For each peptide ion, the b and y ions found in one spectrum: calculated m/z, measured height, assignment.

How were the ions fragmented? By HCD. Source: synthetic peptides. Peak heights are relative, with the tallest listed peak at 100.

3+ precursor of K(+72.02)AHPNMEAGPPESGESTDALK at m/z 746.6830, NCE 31
1792.78|2.7 [b17]; 1331.60|2.9 [b12]; 1230.58|1.9 [y12];
1133.53|62.8 [y11]; 1105.51|1.1 [b10]; 1036.48|24.0 [y10];
1008.46|83.6 [b9]; 951.44|26.1 [b8]; 915.41|4.5 [y18^2];
907.44|57.7 [y9]; 880.40|30.2 [b7]; 820.40|18.6 [y8];
763.38|5.5 [y7]; 751.36|2.1 [b6]; 738.33|35.0 [b14^2];
709.82|6.8 [b13^2]; 666.31|1.9 [b12^2]; 634.34|8.7 [y6];
620.32|7.4 [b5]; 615.80|100.0 [y12^2]; 567.27|42.3 [y11^2];
553.26|5.6 [b10^2]; 504.73|8.9 [b9^2]; 476.22|14.3 [b8^2];
409.22|33.8 [b3]; 376.18|13.5 [b6^2]; 331.23|14.6 [y3];
310.66|5.6 [b5^2]; 272.16|43.7 [b2]; 260.20|3.3 [y2];
147.11|58.2 [y1]

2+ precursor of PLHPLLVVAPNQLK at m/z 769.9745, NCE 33
1392.84|2.1 [b13]; 1328.80|1.8 [y12]; 1279.75|3.7 [b12];
1191.75|100.0 [y11]; 1151.69|4.4 [b11]; 1094.69|13.2 [y10];
981.61|15.3 [y9]; 940.60|18.5 [b9]; 869.56|9.1 [b8];
868.53|18.2 [y8]; 769.46|21.8 [y7]; 671.42|5.9 [b6];
670.39|32.9 [y6]; 664.91|11.5 [y12^2]; 599.35|66.8 [y5];
596.38|3.3 [y11^2]; 558.34|6.7 [b5]; 502.30|2.9 [y4];
445.26|3.6 [b4]; 388.26|3.8 [y3]; 348.20|75.4 [b3];
260.20|6.6 [y2]; 211.14|10.6 [b2]; 147.11|10.6 [y1]

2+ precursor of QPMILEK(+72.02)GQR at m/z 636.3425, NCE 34
1143.62|3.4 [y9]; 1046.57|55.8 [y8]; 969.51|1.1 [b8];
915.53|24.9 [y7]; 802.44|100.0 [y6]; 689.36|56.1 [y5];
560.32|29.5 [y4]; 401.72|1.6 [y6^2]; 360.20|18.3 [y3];
357.16|2.1 [b3]; 303.18|2.0 [y2]; 226.12|2.2 [b2];
175.12|18.8 [y1]